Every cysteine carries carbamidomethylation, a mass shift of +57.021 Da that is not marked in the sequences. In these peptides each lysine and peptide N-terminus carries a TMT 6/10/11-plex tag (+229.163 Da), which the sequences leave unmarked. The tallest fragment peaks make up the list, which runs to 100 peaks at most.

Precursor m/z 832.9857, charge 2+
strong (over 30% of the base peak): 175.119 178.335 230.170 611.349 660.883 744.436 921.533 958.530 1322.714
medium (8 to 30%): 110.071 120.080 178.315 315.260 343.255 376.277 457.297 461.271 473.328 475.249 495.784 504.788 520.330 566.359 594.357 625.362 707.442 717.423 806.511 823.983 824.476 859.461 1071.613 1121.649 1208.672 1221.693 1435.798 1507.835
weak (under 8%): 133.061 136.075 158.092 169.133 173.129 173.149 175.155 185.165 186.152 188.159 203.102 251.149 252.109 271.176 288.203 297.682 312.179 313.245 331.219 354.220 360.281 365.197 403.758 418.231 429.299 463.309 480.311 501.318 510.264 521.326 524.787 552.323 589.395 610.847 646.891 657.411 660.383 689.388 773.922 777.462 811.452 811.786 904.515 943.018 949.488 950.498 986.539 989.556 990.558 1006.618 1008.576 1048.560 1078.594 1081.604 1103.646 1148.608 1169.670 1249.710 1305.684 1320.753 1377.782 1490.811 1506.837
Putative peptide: LNHLVDSLQQLR, 99%
Mods: only the fixed ones | Explained intensity: 58% | Backbone bonds with an ion: 11 of 11 | Protein: Nuclear pore complex protein Nup214 (NUP214, P35658) | Location: 875-886 | Protein's organism: Homo sapiens | Precursor neutral mass: 1663.957 Da | Order taken from the database: none
Fragment assignments: 175.119 -> y1 +R | 288.203 -> y2 +L | 657.411 -> y5 +LQQ | 744.436 -> y6 +S | 859.461 -> y7 +D | 958.530 -> y8 +V | 1071.613 -> y9 +L | 1208.672 -> y10 +H | 1322.714 -> y11 +N | 343.255 -> b1 +L | 457.297 -> b2 +N | 594.357 -> b3 +H | 707.442 -> b4 +L | 806.511 -> b5 +V | 921.533 -> b6 +D | 461.271 -> b6^2+ | 1008.576 -> b7 +S | 504.788 -> b7^2+ | 1121.649 -> b8 +L | 1249.710 -> b9 +Q | 625.362 -> b9^2+ | 1377.782 -> b10 +Q | 689.388 -> b10^2+ | 158.092 -> y1-NH3 | 271.176 -> y2-NH3 | 1305.684 -> y11-NH3 | 904.515 -> b6-NH3 | 990.558 -> b7-H2O | 495.784 -> b7-H2O^2+ | 1103.646 -> b8-H2O | 552.323 -> b8-H2O^2+ | 315.260 -> a1 | 429.299 -> a2 | 566.359 -> a3 | 823.983 -> p-H2O^2+ | 824.476 -> p-NH3^2+ | 251.149 -> HL internal | 252.109 -> NH internal | 110.071 -> H immonium | 230.170 -> tag ion

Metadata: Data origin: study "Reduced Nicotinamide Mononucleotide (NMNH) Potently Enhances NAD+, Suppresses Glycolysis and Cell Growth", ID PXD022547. Sample: Homo sapiens. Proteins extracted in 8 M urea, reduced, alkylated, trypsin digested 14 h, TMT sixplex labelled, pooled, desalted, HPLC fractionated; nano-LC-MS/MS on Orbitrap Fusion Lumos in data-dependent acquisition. Digestion protease: trypsin. Acquired on Orbitrap Fusion Lumos with HCD.